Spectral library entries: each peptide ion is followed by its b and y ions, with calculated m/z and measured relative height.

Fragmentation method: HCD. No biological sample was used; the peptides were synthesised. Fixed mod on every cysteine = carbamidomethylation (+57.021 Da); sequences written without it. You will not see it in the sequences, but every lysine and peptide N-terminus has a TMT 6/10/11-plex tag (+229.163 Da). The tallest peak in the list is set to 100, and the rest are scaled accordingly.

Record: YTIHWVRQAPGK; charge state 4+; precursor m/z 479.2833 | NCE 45
265.679	5	y3++
372.716	10	b4++
376.276	26	y1
393.234	69	b1
433.297	39	y2
443.277	6	y6++
465.755	4	b5++
492.811	10	y7++
494.281	100	b2
515.290	3	b6++
530.350	47	y3
585.851	23	y8++
593.340	4	b7++
601.387	12	y4
607.365	42	b3
654.380	5	y9++
657.369	2	b8++
729.446	4	y5
744.424	15	b4
1029.572	2	b6

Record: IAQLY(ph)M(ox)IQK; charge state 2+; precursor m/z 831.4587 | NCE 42
343.254	100	b1
376.276	68	y1
414.291	70	b2
504.334	42	y2
542.350	75	b3
617.418	17	y3
655.434	36	b4
898.464	16	b5
1045.499	1	b6

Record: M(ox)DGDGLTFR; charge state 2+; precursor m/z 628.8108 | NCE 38
175.119	48	y1
322.187	9	y2
377.206	2	b1
423.235	4	y3
492.233	4	b2
536.319	2	y4
593.341	100	y5
664.281	6	b4
708.367	4	y6
721.302	6	b5
765.389	37	y7
834.386	11	b6
880.416	15	y8
935.434	4	b7

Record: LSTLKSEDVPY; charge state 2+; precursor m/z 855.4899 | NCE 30
182.081	1	y1
279.134	18	y2
343.254	6	b1
430.286	2	b2
501.342	3	b5++
531.334	2	b3
544.858	1	b6++
609.379	4	b7++
644.418	2	b4
666.892	100	b8++
716.427	37	b9++
764.953	5	b10++
1066.562	1	y7
1332.777	4	b8
1431.846	2	b9

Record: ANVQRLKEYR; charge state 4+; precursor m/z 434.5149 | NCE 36
175.119	30	y1
301.207	22	b1
338.182	84	y2
365.228	2	y6+++
399.743	11	b5++
407.914	2	y7+++
412.745	18	y4++
415.250	76	b2
423.612	9	b7+++
440.936	3	y8+++
466.626	100	b8+++
467.225	5	y3
469.287	38	y5++
478.951	5	y9+++
514.319	17	b3
520.980	21	b9+++
642.377	3	b4
717.923	1	y9++

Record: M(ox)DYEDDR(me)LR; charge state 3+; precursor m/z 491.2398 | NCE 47
175.119	57	y1
229.664	56	y3++
287.177	100	y4++
288.203	29	y2
344.690	13	y5++
377.206	3	b1
409.212	4	y6++
458.320	4	y3
490.743	20	y7++
492.233	6	b2
548.257	5	y8++

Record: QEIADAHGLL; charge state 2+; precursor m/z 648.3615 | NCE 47
132.102	2	y1
358.229	23	b1
439.266	2	y4
487.271	52	b2
497.761	1	b7++
600.355	25	b3
671.393	13	b4
786.419	100	b5
857.457	25	b6